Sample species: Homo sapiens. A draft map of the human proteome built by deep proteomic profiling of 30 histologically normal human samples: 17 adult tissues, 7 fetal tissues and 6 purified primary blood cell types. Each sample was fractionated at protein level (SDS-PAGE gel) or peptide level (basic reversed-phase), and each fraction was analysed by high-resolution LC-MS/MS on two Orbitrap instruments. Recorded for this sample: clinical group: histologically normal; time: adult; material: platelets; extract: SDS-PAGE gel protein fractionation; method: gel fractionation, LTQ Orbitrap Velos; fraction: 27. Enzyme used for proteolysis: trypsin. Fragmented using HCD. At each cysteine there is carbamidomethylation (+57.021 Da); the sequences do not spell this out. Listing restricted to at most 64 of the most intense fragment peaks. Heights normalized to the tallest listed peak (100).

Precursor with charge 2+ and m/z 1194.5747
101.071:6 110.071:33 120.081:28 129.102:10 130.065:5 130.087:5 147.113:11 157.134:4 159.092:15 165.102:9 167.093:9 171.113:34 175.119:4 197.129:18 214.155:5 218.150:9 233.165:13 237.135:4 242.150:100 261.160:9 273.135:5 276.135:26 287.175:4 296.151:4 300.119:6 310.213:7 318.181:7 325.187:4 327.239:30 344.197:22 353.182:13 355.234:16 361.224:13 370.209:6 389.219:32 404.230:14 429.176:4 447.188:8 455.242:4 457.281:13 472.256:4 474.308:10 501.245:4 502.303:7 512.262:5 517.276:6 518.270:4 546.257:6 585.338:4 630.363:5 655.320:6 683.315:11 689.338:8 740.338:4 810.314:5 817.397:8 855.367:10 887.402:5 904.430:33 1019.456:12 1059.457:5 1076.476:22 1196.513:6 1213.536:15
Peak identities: 101.071 immonium Q, 110.071 immonium H, 120.081 immonium F, 129.102 y1-H2O, 130.087 y1-NH3, 147.113 y1, 159.092 immonium W, 171.113 b2, 214.155 a3, 218.150 y2, 233.165 int(LF-CO), 237.135 int(VH), 242.150 b3, 261.160 int(LF), 276.135 int(FQ), 300.119 int(PDS), 327.239 a4, 355.234 b4, 389.219 int(LFQ), 404.230 y3, 447.188 int(PDSF), 474.308 a5, 501.245 y4-NH3, 502.303 b5, 518.270 y4, 546.257 int(PDSFV), 630.363 b6, 683.315 int(PDSFVH), 689.338 y6, 817.397 y8, 887.402 y9-NH3, 904.430 y9, 1019.456 y10, 1059.457 y11-NH3, 1076.476 y11, 1196.513 y12-NH3, 1213.536 y12
Shortlist:
1) LGALFQPDSFVHGN(+0.98)SGAGNNWAK: confident, 99%
PTMs: deamidation on N14; Monoisotopic mass: 2387.1295 Da; Share of listed intensity explained: 74%; Source protein: Tubulin beta-1 chain (TUBB1, Q9H4B7); Residues: 81-103